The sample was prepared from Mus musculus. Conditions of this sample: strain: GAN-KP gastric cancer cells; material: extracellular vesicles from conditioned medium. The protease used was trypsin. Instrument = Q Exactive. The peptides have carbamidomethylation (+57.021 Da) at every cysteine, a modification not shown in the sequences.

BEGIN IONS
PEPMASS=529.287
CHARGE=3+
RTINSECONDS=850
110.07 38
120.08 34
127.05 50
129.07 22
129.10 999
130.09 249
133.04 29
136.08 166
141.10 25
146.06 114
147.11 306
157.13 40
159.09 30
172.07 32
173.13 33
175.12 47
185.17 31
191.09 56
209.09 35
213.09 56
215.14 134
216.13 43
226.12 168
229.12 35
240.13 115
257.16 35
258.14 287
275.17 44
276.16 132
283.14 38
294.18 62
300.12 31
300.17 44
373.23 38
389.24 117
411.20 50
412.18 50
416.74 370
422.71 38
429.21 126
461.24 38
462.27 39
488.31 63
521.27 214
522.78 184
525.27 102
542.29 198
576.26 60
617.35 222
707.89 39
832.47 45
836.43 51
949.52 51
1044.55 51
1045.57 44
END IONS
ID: GNKELPDSKEVLEK, probability 99%
Elemental formula: C68H116N18O25
Intensity explained: 68%
From protein: Prostaglandin G/H synthase 2 (Ptgs2, Q05769)
Location: 153-166
Precursor neutral mass: 1584.839 Da
Order not shown by the fragments: G1-N2, P6-D7
Fragment ions:
129.10	y1-H2O
416.74	y7++
147.11	y1
258.14	y2-H2O
130.09	y1-NH3
617.35	y5
542.29	b5
522.78	y9++
276.16	y2
429.21	b4
389.24	y3
525.27	b5-NH3
488.31	y4
213.09	internal PD
1044.55	y9
412.18	b4-NH3
411.20	b4-H2O
832.47	y7
300.17	b3
216.13	internal SK
707.89	y12++
283.14	b3-NH3
373.23	y6++
229.12	internal EV
172.07	b2
300.12	internal PDS